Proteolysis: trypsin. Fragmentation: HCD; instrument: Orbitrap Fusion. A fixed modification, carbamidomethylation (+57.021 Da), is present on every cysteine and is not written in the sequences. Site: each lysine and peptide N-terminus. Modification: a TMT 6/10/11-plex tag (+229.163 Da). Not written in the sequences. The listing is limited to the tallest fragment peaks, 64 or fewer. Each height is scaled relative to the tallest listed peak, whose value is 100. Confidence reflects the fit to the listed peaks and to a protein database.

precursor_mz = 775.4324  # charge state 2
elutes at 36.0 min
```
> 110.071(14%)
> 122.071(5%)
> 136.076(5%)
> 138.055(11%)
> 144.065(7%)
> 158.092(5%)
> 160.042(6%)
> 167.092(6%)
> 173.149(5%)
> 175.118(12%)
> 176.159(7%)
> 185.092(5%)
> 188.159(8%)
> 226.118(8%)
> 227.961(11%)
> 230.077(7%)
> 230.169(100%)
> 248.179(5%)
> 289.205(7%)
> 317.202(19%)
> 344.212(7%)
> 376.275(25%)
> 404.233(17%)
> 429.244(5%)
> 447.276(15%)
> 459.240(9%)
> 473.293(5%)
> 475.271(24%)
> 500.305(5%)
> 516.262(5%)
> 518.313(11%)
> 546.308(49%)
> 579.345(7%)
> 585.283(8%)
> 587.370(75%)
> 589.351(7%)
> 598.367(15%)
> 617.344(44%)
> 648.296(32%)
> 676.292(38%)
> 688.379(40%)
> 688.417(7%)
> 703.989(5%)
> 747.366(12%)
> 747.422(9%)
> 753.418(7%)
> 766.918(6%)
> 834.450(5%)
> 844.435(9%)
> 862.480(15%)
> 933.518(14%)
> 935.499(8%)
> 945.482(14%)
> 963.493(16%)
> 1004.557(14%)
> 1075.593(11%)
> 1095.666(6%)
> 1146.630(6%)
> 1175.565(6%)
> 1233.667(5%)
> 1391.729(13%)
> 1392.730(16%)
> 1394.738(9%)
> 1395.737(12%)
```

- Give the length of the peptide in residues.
  It contains 12 residues.

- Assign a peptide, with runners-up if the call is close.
  SSAAAASSTPNK - firm, 99%

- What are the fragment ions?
  376.275 y1 | 587.370 y3 | 688.417 y4 | 862.480 y6 | 933.518 y7 | 1004.557 y8 | 1075.593 y9 | 1146.630 y10 | 1233.667 y11 | 317.202 b1 | 404.233 b2 | 475.271 b3 | 546.308 b4 | 617.344 b5 | 688.379 b6 | 963.493 b9 | 473.293 y2-NH3 | 844.435 b8-H2O | 945.482 b9-H2O | 289.205 a1 | 447.276 a3 | 518.313 a4 | 589.351 a5 | 935.499 a9 | 766.918 precursor-NH3²⁺ | 230.169 intact tag

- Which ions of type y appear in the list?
  y1, y3, y4, y6, y7, y8, y9, y10 and y11.